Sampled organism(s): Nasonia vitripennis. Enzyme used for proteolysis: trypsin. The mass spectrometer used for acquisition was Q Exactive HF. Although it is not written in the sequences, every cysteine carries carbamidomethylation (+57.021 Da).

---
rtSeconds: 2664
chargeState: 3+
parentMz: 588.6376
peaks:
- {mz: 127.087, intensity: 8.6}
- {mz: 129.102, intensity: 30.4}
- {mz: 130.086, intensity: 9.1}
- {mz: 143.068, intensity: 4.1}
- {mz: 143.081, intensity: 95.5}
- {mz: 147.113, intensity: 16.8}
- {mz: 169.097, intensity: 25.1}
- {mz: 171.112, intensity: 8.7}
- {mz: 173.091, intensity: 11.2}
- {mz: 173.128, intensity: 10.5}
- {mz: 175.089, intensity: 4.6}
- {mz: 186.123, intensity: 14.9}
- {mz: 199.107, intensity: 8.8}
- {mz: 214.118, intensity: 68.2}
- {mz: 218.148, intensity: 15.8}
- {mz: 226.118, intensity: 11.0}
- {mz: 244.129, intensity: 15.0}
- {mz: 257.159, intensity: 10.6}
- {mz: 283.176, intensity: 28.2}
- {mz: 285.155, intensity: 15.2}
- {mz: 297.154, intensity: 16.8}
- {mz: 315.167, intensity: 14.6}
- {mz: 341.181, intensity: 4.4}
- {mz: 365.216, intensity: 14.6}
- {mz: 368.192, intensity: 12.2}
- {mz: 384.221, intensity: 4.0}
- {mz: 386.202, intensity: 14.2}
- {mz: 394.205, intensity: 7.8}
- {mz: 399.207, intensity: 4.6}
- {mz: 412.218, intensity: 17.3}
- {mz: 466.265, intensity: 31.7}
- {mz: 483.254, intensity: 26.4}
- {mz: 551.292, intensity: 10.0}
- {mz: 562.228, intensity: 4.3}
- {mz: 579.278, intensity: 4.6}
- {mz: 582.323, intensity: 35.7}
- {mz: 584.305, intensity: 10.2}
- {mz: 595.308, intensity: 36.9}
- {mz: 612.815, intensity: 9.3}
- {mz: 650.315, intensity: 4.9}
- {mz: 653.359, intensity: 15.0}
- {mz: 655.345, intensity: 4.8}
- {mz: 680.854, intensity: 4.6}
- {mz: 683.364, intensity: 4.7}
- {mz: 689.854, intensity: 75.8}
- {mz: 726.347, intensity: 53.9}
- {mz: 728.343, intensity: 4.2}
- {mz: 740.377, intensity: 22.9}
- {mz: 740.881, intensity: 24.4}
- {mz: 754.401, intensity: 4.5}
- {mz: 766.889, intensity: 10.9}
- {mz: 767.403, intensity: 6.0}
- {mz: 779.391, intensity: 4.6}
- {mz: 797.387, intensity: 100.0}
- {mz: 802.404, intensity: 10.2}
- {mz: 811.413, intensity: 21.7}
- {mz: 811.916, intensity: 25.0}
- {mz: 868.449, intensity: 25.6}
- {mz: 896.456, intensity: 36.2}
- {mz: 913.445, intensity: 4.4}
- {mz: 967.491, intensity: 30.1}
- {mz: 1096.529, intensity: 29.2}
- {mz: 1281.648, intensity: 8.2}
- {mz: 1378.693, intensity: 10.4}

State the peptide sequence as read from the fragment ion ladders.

The neutral mass is 1762.891 Da for the 3+ precursor at m/z 588.6376.

Start at 19.018 (water plus a proton) and follow the y series from the C-terminus:
y1 147.113: +128.095 = K
y2 218.148: +71.035 = A
y3 365.216: +147.068 = F
y4 466.265: +101.049 = T
y5 595.308: +129.043 = E
y6 726.347: +131.039 = M
y7 797.387: +71.040 = A
y8 896.456: +99.069 = V
y9 967.491: +71.035 = A
y10 1096.529: +129.038 = E
y12 1281.648: +185.119 = a gap that may be G + K (this step gives no order)
y13 1378.693: +97.045 = P
Remaining mass between the last y ion and MH+: 385.21 = a stretch that the mass alone does not identify

Beginning at a proton (1.007), read the b ions from the N-terminus:
b2 143.081: +142.074 = possibly A + A
b3 214.118: +71.037 = A
b4 285.155: +71.037 = A
b5 386.202: +101.047 = T
b6 483.254: +97.052 = P
b? 868.449: +385.195 = a stretch that the mass alone does not identify

Reading, N- to C-terminus: [142.074 Da]AATP[185.119 Da]EAVAMETFAK (unresolved stretches are given as masses).

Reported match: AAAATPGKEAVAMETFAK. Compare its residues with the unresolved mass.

142.074 Da is AA, whose residues add up to 142.074.
185.119 Da is GK, whose residues add up to 185.116.
The whole peptide comes to 1762.892 Da, against 1762.891 measured.

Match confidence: confident, 99%
Fragment annotation: y1-H2O at 129.102, y1-NH3 at 130.086, b2 at 143.081, y1 at 147.113, internal AV at 171.112, internal AT at 173.091, a3 at 186.123, internal TP at 199.107, b3 at 214.118, y2 at 218.148, internal AAT-H2O at 226.118, internal AAT at 244.129, a4 at 257.159, internal PGK at 283.176, b4 at 285.155, internal GKE-H2O at 297.154, internal GKE at 315.167, internal AATP at 341.181, y3 at 365.216, b5-H2O at 368.192, internal TPGK at 384.221, b5 at 386.202, b9^2 at 399.207, internal PGKE at 412.218, y4 at 466.265, b6 at 483.254, internal PGKEAV at 582.323, y5 at 595.308, y11^2 at 612.815, y13-H2O^2 at 680.854, y13^2 at 689.854, y6 at 726.347, y14^2 at 740.377, y14^2+i at 740.881, y15-H2O^2 at 766.889, y7 at 797.387, y16-H2O^2 at 802.404, y16^2 at 811.413, y16^2+i at 811.916, b10 at 868.449, y8 at 896.456, y9 at 967.491, y10 at 1096.529, y12 at 1281.648, y13 at 1378.693